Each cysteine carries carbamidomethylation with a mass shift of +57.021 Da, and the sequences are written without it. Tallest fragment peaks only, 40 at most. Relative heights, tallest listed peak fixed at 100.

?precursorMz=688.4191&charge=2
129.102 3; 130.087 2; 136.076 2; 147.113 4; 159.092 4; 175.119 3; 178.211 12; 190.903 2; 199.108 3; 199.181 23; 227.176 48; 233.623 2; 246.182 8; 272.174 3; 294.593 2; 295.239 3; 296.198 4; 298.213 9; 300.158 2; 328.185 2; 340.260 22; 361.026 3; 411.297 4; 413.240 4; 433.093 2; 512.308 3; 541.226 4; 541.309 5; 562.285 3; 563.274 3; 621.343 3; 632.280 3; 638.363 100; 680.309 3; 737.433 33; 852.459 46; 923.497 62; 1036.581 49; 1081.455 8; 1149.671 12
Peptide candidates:
  LLILADVPPATPR: very high
Theoretical neutral mass: 1374.8235 Da
Error: +0.1 ppm
Bonds covered: 9 of 12
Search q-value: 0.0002
Observed mass: 1374.824 Da
Matched peaks: y(1) at 175.119 | int(TP) at 199.108 | a(2) at 199.181 | b(2) at 227.176 | y(2) at 272.174 | int(ILA) at 298.213 | int(LAD) at 300.158 | b(3) at 340.260 | int(LILA) at 411.297 | int(ILAD) at 413.240 | y(5) at 541.309 | y(6)-17 at 621.343 | y(6) at 638.363 | y(7) at 737.433 | y(8) at 852.459 | y(9) at 923.497 | y(10) at 1036.581 | y(11) at 1149.671

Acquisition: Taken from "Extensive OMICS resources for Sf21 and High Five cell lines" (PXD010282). Organisms in this study: Spodoptera frugiperda and Trichoplusia ni. Sample details: strain: High Five; material: cells; extract: tryptic peptides, high pH reversed-phase prefractionated; method: MaxQuant Andromeda peak list, HCD FTMS. Peptides were produced with trypsin as the protease. Note that fragments of known charge are reported as if singly charged.